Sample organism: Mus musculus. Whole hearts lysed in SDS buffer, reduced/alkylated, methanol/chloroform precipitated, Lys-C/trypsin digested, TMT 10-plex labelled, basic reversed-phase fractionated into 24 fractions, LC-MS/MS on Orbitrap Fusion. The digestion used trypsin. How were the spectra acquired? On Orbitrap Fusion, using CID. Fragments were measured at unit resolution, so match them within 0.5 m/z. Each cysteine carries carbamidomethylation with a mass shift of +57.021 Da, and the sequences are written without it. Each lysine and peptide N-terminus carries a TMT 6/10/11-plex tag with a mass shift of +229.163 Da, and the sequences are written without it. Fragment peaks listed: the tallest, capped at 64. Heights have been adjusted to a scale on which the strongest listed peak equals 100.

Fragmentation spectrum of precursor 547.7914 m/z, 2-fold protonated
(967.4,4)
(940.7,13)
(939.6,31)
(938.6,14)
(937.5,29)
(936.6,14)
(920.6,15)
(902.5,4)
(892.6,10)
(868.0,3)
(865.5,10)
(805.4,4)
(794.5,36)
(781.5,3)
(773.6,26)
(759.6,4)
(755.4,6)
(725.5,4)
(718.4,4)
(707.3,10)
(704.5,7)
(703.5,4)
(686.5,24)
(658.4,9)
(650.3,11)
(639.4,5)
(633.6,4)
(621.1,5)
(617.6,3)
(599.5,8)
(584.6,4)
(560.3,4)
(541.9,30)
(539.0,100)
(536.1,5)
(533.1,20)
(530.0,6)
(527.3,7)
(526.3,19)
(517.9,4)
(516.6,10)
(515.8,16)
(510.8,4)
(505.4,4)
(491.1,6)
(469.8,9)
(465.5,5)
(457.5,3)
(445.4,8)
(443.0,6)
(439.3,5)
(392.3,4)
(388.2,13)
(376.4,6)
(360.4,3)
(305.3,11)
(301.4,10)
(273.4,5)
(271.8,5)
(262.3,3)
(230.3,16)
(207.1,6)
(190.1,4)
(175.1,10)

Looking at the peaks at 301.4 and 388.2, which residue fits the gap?
Difference 86.8, in line with serine (S) (residue mass 87.0).

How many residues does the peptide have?
It contains 9 residues.

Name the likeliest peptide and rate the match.
#1 ASGPGSSFR [0.99]

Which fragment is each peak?
y1: 175.1
y6: 650.3
y7: 707.3
y8: 794.5
b1: 301.4
b2: 388.2
b3: 445.4
b5: 599.5
b6: 686.5
b7: 773.6
b8: 920.6
y2-NH3: 305.3
y3-NH3: 392.3
b7-H2O: 755.4
b8-H2O: 902.5
a2: 360.4
a6: 658.4
precursor-H2O^2: 539.0

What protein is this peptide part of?
Pregnancy zone protein (Pzp, Q61838), residues 710 to 718.

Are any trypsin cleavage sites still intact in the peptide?
Missed sites: 0.